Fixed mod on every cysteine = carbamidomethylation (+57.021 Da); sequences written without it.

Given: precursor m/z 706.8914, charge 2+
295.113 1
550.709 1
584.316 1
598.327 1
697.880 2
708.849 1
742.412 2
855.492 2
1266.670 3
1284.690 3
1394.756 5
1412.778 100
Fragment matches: 742.412 y(8) | 855.492 y(9) | 1284.690 y(13) | 598.327 b(12)^2 | 1266.670 b(13) | 697.880 precursor-H2O^2 | 1412.778 precursor
Candidates, best first:
1. KEGDKLEGAGPIAK, probability 90%
Mods: none | Calculated mass: 1411.7671 Da | Precursor error: +0.8 ppm | Share of listed intensity explained: 92% | Bonds covered: 5 of 13 | Protein's organism: Brucella abortus | Observed mass: 1411.768 Da | Order taken from the database: E2-K5, E7-I12

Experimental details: This sample is of Brucella abortus origin. The sample: material: cell lysate; extract: Strep-tag affinity pull-down of MpcA (MagStrep XT beads). The protein sample was treated with trypsin for digestion. Acquisition instrument: timsTOF Pro.